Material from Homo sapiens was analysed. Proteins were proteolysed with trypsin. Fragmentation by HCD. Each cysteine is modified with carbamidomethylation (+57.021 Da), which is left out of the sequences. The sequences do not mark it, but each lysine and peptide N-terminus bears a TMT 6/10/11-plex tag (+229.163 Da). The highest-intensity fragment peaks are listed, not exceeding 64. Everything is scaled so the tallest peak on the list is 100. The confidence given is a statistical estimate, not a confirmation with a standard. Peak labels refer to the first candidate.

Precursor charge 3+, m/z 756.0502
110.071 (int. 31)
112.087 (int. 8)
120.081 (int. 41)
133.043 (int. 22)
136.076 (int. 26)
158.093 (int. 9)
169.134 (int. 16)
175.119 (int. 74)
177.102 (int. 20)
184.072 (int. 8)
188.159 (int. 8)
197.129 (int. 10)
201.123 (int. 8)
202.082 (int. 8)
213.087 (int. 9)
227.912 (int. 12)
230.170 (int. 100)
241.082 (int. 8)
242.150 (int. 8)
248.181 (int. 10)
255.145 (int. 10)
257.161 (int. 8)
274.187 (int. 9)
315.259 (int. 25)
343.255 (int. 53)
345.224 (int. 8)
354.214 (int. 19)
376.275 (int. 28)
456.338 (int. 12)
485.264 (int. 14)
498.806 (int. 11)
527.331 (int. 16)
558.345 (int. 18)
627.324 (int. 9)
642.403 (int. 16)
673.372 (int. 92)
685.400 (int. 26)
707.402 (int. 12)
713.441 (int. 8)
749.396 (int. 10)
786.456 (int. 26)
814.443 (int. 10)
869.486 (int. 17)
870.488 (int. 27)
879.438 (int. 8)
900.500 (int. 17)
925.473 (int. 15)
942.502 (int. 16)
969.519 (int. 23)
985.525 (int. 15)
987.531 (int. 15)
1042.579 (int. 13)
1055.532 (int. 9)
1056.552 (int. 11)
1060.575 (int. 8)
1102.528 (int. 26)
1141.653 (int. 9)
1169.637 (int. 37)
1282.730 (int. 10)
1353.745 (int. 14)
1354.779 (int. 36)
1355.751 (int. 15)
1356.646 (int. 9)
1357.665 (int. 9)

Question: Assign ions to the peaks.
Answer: 175.119 y1 | 274.187 y2 | 345.224 y3 | 749.396 y7 | 343.255 b1 | 558.345 b4 | 673.372 b5 | 786.456 b6 | 900.500 b7 | 987.531 b8 | 158.093 y1-NH3 | 257.161 y2-NH3 | 685.400 y7-CH4SO | 814.443 y8-CH4SO | 942.502 y9-CH4SO | 1102.528 y10-CH4SO | 969.519 b8-H2O | 315.259 a1 | 112.087 imm. R-NH3 | 133.043 imm. C(cam) | 230.170 cleaved tag

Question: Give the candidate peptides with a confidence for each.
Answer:
- ISGADINSICQESGM(+15.99)LAVR (prob. 0.99)

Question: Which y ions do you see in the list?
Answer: y1, y2, y3 and y7.